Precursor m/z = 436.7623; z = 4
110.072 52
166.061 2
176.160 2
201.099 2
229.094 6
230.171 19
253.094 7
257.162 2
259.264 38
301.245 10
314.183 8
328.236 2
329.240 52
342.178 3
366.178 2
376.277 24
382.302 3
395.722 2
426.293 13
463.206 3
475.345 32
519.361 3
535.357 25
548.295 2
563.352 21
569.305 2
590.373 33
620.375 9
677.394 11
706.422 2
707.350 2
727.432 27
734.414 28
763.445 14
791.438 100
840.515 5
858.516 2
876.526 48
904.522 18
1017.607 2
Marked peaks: y1 +K[+229.1629] at 376.277; y2 +V at 475.345; y3 +D at 590.373; y4 +H at 727.432; y5 +I at 840.515; b1 +[+229.1629]-V at 329.240; b2 +P at 426.293; b3 +H at 563.352; b4 +G at 620.375; b5 +G at 677.394; b6 +G at 734.414; b7 +G at 791.438; b8 +I at 904.522; b9 +I at 1017.607; a1 at 301.245; a3 at 535.357; a6 at 706.422; a7 at 763.445; a8 at 876.526; int. GGGG at 229.094; int. HD at 253.094; int. IHD at 366.178; int. PHGGGG at 463.206; imm. H at 110.072; tag ion at 230.171
Best match: [+229.1629]-VPHGGGGIIHDVK[+229.1629] (confidence 99%)
Modifications: a TMT 6/10/11-plex tag on the N-terminus and a TMT 6/10/11-plex tag on K13; Chemical formula: C73[13C]8H132N20[15N]2O20; Monoisotopic mass: 1743.0197 Da; Explained intensity: 88%; Bonds covered: 12 of 12; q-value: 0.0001

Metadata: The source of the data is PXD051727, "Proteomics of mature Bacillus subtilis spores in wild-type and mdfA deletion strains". Species: Bacillus subtilis PY79. Conditions of this sample: strain: PY79; material: mature spores; extract: high pH reversed-phase peptide fraction; fraction: 5. The protein sample was treated with trypsin for digestion. Note that the instrument was Orbitrap Fusion.